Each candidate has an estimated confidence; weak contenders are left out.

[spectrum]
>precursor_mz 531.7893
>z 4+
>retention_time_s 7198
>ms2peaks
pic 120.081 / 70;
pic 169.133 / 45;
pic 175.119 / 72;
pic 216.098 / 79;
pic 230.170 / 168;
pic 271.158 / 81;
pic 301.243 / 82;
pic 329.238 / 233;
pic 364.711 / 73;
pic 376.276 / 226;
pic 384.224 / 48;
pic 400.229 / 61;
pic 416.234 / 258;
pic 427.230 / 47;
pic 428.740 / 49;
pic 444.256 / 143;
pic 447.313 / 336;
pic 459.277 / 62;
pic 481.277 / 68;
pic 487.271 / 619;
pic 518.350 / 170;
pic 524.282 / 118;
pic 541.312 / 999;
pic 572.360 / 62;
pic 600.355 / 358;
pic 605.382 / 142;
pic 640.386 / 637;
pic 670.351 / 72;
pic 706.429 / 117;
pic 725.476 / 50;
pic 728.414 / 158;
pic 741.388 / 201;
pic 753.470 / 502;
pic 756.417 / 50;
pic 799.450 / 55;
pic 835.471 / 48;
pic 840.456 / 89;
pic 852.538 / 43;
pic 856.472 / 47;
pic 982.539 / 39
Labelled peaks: immonium F at 120.081, internal GAS at 216.098, cleaved tag at 230.170, y1+ at 376.276, internal ALQA at 384.224, b2+ at 416.234, y2+ at 447.313, a3+ at 459.277, b3+ at 487.271, y3+ at 518.350, a4+ at 572.360, b4+ at 600.355, y4+ at 605.382, y5+ at 706.429, b5+ at 728.414, b6+ at 799.450, y6+ at 835.471, b7+ at 856.472, y7+ at 982.539
Candidate peptides:
1. [TMT6plex]-ADALQAGASQFETSAAK[TMT6plex] (very strong)
Chemical formula: C86[13C]8H152N22[15N]2O31 | Calculated mass: 2123.1264 Da | Explained intensity: 45% | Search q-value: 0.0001 | Neutral mass: 2123.128 Da
Further peaks fit a co-eluting peptide: [TMT6plex]-VPDVLVAEPPTAR (3+, m/z 531.65): y1+ at 175.119, y4+ at 444.256, y5+ at 541.312, b4+ at 640.386, y6+ at 670.351, y7+ at 741.388, b5+ at 753.470, y8+ at 840.456, b6+ at 852.538

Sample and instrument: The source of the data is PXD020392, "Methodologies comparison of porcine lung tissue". The sample under study is from Sus scrofa domesticus. Conditions of this sample: material: lung tissue; tmt mix: control and hydrogen sulfide inhalation lung samples; fraction: fraction 4. The proteins underwent trypsin digestion. Measured on Orbitrap Fusion Lumos (HCD).